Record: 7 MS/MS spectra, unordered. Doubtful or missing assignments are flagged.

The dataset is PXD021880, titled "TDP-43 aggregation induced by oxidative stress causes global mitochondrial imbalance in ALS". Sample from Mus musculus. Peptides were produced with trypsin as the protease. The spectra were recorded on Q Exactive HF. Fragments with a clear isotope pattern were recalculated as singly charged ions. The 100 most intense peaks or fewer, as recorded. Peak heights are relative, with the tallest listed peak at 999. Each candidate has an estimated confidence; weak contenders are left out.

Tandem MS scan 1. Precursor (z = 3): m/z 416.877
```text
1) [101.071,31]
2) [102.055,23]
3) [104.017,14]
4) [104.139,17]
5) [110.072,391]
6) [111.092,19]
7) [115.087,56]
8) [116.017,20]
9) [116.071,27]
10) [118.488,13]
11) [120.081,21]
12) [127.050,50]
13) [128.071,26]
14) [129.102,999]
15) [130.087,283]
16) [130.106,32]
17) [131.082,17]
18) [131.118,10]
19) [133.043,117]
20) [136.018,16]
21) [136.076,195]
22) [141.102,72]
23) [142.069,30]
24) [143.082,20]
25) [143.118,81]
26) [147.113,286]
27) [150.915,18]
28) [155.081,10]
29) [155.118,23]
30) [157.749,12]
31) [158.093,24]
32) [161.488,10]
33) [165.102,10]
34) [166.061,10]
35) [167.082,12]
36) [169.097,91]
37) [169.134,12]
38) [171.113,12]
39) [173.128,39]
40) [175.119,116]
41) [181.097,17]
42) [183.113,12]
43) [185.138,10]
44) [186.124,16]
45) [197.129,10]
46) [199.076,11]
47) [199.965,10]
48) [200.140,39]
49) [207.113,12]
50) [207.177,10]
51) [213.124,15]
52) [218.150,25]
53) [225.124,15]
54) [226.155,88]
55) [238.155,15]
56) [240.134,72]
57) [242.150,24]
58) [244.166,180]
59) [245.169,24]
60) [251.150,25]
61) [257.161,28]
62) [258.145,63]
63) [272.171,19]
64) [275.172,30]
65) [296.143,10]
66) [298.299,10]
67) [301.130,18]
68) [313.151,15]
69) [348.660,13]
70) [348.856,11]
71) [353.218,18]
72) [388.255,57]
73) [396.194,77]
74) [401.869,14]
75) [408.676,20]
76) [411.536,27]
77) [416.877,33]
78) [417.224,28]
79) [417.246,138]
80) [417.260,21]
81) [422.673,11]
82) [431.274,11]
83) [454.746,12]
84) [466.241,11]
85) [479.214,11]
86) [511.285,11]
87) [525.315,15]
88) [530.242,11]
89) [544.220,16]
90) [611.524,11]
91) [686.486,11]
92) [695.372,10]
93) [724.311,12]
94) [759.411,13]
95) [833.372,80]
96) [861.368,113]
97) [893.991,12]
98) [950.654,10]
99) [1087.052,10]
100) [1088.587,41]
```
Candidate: C[Carbamidomethyl]GSK[Carbamidomethyl]AYHLQK (0.70); else other (0.30)
Observed mass: 1247.609 Da
Annotated peaks:
  101.071 immonium Q
  110.072 immonium H
  129.102 y1-H2O
  130.087 y1-NH3
  130.106 y1-H2O+i
  133.043 a1
  136.076 immonium Y
  147.113 y1
  257.161 y2-H2O
  258.145 y2-NH3
  275.172 y2
  388.255 y3
  416.877 precursor^3
  422.673 b7-NH3^2
  479.214 b8-NH3^2
  525.315 y4
  544.220 b5-NH3
  724.311 b6
  759.411 y6
  833.372 a7
  861.368 b7
  1088.587 y9

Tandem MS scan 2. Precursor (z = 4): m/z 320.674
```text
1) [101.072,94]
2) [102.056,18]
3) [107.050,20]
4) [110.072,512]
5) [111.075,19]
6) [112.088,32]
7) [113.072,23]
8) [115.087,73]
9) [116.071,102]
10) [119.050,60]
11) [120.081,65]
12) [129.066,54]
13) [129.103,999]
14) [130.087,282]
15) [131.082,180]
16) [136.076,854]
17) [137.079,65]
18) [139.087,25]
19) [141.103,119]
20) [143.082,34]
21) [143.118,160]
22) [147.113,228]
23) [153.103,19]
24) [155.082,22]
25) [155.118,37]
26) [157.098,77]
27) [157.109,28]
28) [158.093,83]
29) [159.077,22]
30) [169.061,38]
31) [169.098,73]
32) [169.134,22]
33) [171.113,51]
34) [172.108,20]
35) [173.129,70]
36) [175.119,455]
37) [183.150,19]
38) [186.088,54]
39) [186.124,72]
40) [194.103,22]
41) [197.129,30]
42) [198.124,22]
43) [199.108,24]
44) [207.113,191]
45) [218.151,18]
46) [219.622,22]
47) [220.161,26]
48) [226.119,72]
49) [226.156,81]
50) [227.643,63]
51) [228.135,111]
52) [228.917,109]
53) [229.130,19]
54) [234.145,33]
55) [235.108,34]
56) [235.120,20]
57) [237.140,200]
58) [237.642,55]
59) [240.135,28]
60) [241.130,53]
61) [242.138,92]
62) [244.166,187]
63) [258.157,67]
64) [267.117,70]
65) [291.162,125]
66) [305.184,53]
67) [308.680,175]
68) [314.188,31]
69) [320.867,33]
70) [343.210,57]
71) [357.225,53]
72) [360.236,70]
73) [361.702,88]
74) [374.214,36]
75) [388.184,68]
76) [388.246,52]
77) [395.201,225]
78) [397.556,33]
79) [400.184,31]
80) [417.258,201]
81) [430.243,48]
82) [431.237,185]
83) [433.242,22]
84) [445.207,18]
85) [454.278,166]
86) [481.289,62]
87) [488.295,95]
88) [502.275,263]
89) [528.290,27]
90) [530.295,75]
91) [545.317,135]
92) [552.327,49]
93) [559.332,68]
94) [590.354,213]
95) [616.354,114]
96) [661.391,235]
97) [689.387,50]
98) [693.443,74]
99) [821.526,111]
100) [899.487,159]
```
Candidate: GKDSLYAQGK[Carbamidomethyl]R (0.75); else other (0.25)
Observed mass: 1278.667 Da
Annotated peaks:
  101.072 immonium Q
  112.088 immonium R-NH3
  136.076 immonium Y
  137.079 immonium Y+i
  157.109 y1-H2O
  158.093 y1-NH3
  169.098 b2-NH3
  172.108 y2-NH3^2
  175.119 y1
  186.124 b2
  308.680 y5^2
  343.210 y2-NH3
  360.236 y2
  388.184 b4
  417.258 y3
  528.290 y4-NH3
  545.317 y4
  616.354 y5

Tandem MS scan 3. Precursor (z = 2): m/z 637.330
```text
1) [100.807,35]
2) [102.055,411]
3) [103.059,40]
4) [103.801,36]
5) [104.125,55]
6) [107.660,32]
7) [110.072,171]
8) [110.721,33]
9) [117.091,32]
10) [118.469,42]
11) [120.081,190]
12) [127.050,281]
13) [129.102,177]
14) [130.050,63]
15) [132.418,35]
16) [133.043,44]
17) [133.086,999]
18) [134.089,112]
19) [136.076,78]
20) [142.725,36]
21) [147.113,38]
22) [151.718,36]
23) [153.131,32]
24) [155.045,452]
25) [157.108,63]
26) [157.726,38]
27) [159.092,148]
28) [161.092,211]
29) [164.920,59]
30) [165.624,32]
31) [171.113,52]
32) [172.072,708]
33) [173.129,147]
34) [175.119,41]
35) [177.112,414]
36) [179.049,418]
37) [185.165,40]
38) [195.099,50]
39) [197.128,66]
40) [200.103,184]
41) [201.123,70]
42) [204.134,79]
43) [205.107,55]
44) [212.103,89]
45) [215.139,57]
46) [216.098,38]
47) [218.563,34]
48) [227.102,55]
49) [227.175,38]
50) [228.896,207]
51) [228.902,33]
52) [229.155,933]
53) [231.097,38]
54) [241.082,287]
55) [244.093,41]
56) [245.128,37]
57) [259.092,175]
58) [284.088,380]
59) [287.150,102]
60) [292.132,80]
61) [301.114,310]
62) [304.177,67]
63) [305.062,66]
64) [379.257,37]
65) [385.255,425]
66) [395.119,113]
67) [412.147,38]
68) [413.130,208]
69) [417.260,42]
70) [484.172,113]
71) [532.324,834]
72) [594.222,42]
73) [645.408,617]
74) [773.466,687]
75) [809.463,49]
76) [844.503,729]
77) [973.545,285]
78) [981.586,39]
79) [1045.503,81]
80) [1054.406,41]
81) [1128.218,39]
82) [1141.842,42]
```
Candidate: GNEEAQIFRPL (0.99)
Share of listed intensity explained: 60%
Observed mass: 1272.645 Da
Order not fixed by the main ion series: G1-N2, P10-L11
Annotated peaks:
  102.055 immonium E
  103.059 immonium E+i
  120.081 immonium F
  155.045 b2-NH3
  172.072 b2
  200.103 int(AQ)
  216.098 int(NE-CO)
  229.155 y2
  231.097 int(EE-CO)
  241.082 int(EE-H2O)
  244.093 int(NE)
  259.092 int(EE)
  284.088 b3-NH3
  301.114 b3
  304.177 int(FR)
  385.255 y3
  412.147 b4-H2O
  413.130 b4-NH3
  417.260 int(IFR)
  484.172 b5-NH3
  532.324 y4
  645.408 y5
  773.466 y6
  844.503 y7
  973.545 y8
  1045.503 b9

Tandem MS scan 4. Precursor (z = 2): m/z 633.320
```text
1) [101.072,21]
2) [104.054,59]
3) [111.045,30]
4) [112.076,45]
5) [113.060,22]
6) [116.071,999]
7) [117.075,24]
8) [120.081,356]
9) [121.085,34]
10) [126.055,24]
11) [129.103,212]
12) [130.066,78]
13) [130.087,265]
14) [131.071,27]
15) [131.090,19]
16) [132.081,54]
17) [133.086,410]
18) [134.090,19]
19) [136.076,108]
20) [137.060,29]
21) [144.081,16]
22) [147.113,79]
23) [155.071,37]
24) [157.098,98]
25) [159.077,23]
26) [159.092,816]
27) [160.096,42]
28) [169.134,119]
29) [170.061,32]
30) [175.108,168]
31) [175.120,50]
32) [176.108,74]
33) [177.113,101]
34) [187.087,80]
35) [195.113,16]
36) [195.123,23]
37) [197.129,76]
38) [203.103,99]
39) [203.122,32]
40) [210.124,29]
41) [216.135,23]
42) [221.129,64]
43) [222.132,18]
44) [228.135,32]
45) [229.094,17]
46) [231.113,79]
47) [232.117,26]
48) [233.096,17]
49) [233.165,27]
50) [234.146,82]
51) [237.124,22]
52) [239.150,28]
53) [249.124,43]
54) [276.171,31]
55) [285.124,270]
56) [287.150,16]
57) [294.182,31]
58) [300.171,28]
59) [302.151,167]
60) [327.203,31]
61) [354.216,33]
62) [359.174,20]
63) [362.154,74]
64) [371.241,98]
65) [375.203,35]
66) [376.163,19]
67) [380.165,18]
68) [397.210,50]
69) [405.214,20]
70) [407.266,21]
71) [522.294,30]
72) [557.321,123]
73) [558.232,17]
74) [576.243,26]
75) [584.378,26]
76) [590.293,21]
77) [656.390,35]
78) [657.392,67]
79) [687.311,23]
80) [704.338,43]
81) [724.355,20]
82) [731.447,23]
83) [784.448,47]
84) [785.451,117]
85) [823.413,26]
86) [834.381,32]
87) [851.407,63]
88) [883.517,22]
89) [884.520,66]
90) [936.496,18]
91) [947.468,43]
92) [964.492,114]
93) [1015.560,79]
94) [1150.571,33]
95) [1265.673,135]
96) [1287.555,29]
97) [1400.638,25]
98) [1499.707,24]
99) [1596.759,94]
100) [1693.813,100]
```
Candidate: FKEANNFLWP (0.99)
Share of listed intensity explained: 38%
Observed mass: 1264.625 Da
Order not fixed by the main ion series: F1-K2, A4-N5
Annotated peaks:
  116.071 y1
  117.075 y1+i
  120.081 immonium F
  121.085 immonium F+i
  159.092 immonium W
  160.096 immonium W+i
  276.171 b2
  302.151 y2
  375.203 int(NFL)
  376.163 int(NNF)
  405.214 b3
  590.293 b5
  687.311 b6-NH3
  704.338 b6
  823.413 a7
  834.381 b7-NH3
  851.407 b7
  936.496 a8
  947.468 b8-NH3
  964.492 b8
  1150.571 b9

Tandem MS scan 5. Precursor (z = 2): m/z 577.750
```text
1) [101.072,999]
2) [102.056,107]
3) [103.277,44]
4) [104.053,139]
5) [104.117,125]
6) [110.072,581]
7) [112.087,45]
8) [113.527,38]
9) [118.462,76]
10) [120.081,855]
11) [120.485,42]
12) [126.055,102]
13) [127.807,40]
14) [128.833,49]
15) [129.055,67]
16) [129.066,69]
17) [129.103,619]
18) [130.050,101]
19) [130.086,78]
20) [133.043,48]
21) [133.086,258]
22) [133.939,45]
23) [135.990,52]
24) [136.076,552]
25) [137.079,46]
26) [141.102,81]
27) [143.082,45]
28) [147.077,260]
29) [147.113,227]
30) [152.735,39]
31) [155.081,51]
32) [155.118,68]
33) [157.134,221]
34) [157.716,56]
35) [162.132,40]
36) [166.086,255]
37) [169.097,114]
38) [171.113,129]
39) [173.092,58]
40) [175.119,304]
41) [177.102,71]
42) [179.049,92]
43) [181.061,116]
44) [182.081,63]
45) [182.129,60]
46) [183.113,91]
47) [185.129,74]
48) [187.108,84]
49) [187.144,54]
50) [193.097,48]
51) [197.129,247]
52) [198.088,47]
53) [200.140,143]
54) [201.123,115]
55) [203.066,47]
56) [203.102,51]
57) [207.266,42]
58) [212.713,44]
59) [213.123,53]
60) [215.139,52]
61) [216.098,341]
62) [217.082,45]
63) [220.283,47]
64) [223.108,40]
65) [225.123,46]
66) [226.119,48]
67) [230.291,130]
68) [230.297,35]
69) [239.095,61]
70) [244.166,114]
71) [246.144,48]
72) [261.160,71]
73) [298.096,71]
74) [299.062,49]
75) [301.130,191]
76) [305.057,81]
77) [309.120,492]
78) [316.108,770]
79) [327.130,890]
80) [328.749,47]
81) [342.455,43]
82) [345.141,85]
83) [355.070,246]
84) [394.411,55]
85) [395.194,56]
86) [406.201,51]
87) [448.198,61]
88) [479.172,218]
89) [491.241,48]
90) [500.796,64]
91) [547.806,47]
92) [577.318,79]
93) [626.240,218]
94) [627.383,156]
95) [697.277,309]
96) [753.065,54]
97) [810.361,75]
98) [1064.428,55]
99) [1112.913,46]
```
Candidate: ESQLAFYHC[Carbamidomethyl] (0.99)
Share of listed intensity explained: 42%
Observed mass: 1153.485 Da
Order not fixed by the main ion series: E1-S2
Annotated peaks:
  101.072 immonium Q
  102.056 a1
  110.072 immonium H
  120.081 immonium F
  133.043 immonium C(cam)
  136.076 immonium Y
  137.079 immonium Y+i
  179.049 y1
  217.082 b2
  298.096 y2-H2O
  316.108 y2
  327.130 b3-H2O
  345.141 b3
  448.198 int(FYH)
  479.172 y3
  626.240 y4
  697.277 y5
  810.361 y6

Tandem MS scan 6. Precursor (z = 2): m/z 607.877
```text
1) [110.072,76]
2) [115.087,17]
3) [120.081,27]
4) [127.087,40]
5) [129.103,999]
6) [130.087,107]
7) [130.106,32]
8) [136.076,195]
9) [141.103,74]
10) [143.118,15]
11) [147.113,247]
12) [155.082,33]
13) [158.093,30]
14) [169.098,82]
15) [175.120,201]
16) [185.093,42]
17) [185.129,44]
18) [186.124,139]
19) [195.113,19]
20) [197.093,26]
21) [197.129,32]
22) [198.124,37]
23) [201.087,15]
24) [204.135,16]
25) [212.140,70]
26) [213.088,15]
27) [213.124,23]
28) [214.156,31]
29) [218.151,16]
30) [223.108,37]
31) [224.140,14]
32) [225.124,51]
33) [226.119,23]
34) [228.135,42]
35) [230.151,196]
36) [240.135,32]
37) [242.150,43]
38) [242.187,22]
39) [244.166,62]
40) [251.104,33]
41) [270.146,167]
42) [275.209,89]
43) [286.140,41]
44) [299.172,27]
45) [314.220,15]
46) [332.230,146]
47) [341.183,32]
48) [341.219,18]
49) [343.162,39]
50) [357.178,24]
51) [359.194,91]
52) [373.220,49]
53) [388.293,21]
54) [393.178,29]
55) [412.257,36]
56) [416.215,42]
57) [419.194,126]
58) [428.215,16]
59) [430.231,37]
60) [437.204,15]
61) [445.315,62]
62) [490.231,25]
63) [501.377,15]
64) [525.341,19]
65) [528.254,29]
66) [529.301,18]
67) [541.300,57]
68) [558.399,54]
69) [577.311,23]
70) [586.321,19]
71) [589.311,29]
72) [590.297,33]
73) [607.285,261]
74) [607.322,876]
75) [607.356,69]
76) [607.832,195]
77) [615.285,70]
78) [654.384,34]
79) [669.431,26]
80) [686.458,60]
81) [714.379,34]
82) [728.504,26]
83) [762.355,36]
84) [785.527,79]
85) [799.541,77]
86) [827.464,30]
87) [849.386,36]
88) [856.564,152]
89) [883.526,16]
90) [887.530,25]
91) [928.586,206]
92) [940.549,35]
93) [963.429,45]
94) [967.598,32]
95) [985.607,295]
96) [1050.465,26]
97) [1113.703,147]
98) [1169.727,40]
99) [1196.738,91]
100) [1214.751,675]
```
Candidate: unknown
Observed mass: 1213.739 Da

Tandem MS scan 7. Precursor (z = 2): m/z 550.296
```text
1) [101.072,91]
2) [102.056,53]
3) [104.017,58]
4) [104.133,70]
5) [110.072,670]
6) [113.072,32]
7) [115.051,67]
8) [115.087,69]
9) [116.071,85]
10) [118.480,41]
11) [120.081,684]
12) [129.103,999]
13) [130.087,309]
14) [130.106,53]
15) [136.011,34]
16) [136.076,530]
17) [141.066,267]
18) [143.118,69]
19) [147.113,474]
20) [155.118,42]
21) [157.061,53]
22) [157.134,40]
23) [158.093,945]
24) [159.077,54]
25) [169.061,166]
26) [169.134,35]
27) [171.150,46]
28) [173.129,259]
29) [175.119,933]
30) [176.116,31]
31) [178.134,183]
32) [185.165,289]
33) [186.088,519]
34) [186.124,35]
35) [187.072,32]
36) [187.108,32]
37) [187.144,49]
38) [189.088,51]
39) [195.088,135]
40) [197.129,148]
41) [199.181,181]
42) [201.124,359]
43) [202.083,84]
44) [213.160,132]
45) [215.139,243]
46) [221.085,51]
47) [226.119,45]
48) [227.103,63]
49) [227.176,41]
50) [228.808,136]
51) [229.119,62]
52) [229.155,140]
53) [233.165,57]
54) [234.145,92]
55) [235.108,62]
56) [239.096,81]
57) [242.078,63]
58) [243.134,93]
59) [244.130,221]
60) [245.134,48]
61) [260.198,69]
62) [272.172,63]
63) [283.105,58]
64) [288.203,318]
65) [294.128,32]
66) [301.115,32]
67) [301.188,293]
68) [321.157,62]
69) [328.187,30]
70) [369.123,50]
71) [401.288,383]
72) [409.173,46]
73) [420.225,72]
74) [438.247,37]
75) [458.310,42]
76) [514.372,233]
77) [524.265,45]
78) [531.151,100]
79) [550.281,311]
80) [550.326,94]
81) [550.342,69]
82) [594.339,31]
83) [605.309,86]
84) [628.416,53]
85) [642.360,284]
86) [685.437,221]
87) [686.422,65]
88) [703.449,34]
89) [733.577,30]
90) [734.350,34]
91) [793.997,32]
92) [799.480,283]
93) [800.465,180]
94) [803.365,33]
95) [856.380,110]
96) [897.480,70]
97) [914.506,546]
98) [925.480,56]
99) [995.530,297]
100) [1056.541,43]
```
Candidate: NANN[Deamidated]GNLLLR (0.55); else NAN[Deamidated]NGNLLLR (0.45)
Observed mass: 1098.577 Da
Annotated peaks (first sequence):
  158.093 a2
  169.061 b2-NH3
  175.119 y1
  186.088 b2
  283.105 b3-NH3
  288.203 y2
  301.115 int(ANN[Deamidated])
  401.288 y3
  514.372 y4
  628.416 y5
  685.437 y6
  800.465 y7
  897.480 y8-NH3
  914.506 y8
  925.480 b9